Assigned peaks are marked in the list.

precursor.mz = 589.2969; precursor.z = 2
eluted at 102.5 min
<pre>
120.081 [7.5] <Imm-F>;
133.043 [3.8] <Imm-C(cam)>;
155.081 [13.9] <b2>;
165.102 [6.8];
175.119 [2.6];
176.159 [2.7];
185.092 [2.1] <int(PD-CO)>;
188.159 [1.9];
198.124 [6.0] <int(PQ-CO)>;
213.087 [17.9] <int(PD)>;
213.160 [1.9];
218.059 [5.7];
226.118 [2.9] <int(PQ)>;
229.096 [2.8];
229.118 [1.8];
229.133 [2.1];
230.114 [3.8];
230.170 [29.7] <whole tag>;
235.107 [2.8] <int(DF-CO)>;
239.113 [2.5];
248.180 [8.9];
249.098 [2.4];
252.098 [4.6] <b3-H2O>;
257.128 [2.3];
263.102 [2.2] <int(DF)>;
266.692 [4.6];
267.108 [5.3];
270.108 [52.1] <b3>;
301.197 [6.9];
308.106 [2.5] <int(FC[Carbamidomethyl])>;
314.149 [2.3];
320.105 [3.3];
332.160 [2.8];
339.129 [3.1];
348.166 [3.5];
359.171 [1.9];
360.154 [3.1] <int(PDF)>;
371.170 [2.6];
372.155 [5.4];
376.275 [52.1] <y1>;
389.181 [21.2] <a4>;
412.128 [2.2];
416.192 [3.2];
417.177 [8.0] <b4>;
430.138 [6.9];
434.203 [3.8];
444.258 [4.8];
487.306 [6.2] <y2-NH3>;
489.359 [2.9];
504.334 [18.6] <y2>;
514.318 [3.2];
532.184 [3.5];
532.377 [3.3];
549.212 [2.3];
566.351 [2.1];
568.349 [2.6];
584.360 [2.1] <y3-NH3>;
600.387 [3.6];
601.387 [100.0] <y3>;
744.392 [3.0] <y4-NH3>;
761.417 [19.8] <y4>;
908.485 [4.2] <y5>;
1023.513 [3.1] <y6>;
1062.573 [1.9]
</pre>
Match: GPDFC[Carbamidomethyl]PQK[TMT6plex]
Confidence: almost certain, 99%
Mods: carbamidomethylation on C5 and a TMT 6/10/11-plex tag on K8
Intensity explained: 74%
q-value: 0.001
Protein's organism: Homo sapiens
Observed mass: 1176.579 Da

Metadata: Biological source: Homo sapiens. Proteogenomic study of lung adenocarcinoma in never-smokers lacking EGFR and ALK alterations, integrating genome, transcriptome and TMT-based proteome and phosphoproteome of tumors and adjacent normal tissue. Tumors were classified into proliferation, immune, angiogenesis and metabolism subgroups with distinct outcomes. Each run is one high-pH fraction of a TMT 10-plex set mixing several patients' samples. The sample: material: lung tissue; clinical group: never-smoker lung adenocarcinoma without EGFR or ALK alteration; extract: tryptic peptides, high-pH reversed-phase fraction, global proteome; fraction: 21. Proteolysis: trypsin. Fragment spectra were generated by HCD and measured on Q Exactive.